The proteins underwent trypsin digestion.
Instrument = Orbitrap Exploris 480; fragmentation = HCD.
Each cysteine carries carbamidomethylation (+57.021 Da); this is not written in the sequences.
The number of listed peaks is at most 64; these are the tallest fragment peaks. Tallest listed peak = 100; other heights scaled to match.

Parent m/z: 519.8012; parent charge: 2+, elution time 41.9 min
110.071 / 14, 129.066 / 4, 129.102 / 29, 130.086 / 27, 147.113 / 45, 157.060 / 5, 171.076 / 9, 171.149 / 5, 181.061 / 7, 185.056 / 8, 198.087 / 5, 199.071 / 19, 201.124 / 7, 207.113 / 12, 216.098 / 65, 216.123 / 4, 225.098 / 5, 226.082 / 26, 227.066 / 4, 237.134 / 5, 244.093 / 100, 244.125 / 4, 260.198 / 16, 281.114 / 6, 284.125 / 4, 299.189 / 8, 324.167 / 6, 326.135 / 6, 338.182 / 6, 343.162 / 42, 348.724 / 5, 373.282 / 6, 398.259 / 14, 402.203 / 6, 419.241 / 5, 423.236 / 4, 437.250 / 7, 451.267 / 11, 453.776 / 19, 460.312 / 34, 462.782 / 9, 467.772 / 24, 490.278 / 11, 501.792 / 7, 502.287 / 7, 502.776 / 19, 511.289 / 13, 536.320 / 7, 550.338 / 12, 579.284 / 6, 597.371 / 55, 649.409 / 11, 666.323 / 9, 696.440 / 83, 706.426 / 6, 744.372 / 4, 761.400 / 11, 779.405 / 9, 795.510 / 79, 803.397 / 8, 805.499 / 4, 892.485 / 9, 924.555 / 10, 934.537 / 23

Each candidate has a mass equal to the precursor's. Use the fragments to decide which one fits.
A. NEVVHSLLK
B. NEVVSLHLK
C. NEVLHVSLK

A
Ion types: b and y; matched: 18 for A, 14 for B and 12 for C.

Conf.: high, 99%
Peak labels:
mz,ion
244.093,b2
696.440,y6
795.510,y7
216.098,a2
597.371,y5
147.113,y1
343.162,b3
460.312,y4
129.102,y1-H2O
130.086,y1-NH3
226.082,b2-H2O
453.776,y8-H2O++
260.198,y2
110.071,imm. H
398.259,y7++
511.289,prec-NH3++
451.267,int. HSLL
761.400,b7-H2O
924.555,y8
462.782,y8++
779.405,b7
666.323,b6
892.485,b8
299.189,y5++
201.124,int. SL
437.250,int. VHSL
338.182,int. HSL
324.167,int. VHS
373.282,y3
579.284,b5
326.135,b3-NH3
237.134,int. VH
225.098,int. HS
348.724,y6++
227.066,b2-NH3
423.236,int. VVHS